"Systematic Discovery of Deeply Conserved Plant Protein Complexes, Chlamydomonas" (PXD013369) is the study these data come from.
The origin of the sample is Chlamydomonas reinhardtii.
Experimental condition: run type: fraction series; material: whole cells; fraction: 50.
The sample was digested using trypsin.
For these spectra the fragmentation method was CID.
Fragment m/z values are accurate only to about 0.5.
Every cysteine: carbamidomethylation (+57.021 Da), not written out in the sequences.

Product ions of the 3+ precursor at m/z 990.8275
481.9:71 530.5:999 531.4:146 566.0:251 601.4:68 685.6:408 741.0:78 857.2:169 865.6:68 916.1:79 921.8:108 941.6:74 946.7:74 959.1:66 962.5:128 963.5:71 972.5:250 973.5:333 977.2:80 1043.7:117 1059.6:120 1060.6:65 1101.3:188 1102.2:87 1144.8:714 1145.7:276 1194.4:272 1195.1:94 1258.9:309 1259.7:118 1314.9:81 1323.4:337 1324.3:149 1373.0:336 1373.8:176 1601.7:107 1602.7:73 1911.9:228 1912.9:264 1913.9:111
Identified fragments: y(9)++ (481.9) | y(10)++ (530.5) | y(11)++ or y(18)-H2O+++ (566.0) | y(12)++ (601.4) | y(14)++ (685.6) | y(18)++ (857.2) | y(8) (865.6) | y(19)++ (921.8) | y(9) (962.5) | y(9) isotope (963.5) | a(9) (972.5) | y(20)-H2O++ (977.2) | y(21)++ (1043.7) | y(10) (1059.6) | y(10) isotope (1060.6) | y(22)++ (1101.3) | y(23)++ (1144.8) | y(24)++ (1194.4) | y(25)++ (1258.9) | y(26)++ (1323.4) | y(27)++ (1373.0) | b(15) (1601.7) | b(15) isotope (1602.7) | b(19) (1911.9) | b(19) isotope (1912.9)
Best hit: ILVEEVSDDEEGGTQPAAAPPPRPEPAAK, probability 99%
Mods: none; Formula: C128H204N34O47; Precursor error: -0.4 ppm; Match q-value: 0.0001; Protein's organism: Chlamydomonas reinhardtii